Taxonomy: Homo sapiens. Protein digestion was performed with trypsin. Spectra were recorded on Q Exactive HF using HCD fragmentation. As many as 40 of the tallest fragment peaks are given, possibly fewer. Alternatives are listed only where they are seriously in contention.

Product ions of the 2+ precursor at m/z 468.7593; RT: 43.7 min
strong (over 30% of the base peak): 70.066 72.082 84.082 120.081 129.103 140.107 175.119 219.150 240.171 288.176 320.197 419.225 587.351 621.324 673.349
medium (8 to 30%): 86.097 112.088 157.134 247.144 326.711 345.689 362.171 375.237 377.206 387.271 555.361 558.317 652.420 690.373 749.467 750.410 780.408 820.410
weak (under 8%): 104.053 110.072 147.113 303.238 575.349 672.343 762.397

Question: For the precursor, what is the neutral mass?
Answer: Take the m/z, subtract 1.00728, multiply what remains by 2, and you get 935.504 Da.

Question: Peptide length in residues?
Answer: A total of 7 residues.

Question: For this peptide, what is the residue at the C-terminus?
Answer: Arginine, symbol R.

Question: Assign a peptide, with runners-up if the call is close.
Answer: VFDMIRR (probable)

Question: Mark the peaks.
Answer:
m/z 72.082: imm(V)
m/z 86.097: imm(L/I)
m/z 104.053: imm(M)
m/z 112.088: imm(R-NH3)
m/z 120.081: imm(F)
m/z 175.119: y1
m/z 219.150: a2
m/z 247.144: b2
m/z 288.176: y4²⁺
m/z 345.689: y5²⁺
m/z 362.171: b3
m/z 419.225: y6²⁺
m/z 558.317: y4-NH3
m/z 575.349: y4
m/z 673.349: y5-NH3
m/z 690.373: y5
m/z 762.397: b6
m/z 820.410: y6-NH3

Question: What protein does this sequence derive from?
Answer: Eukaryotic initiation factor 4A-III (EIF4A3, P38919), residues 167 to 173.

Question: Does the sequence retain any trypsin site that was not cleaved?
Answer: 1 altogether: after R6.

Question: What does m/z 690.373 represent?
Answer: m/z 690.373 is y5: the last 5 residues (DMIRR), charge 1+.

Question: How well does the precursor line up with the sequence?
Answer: Since the calculated m/z is 468.7578, the error works out to +3.1 ppm.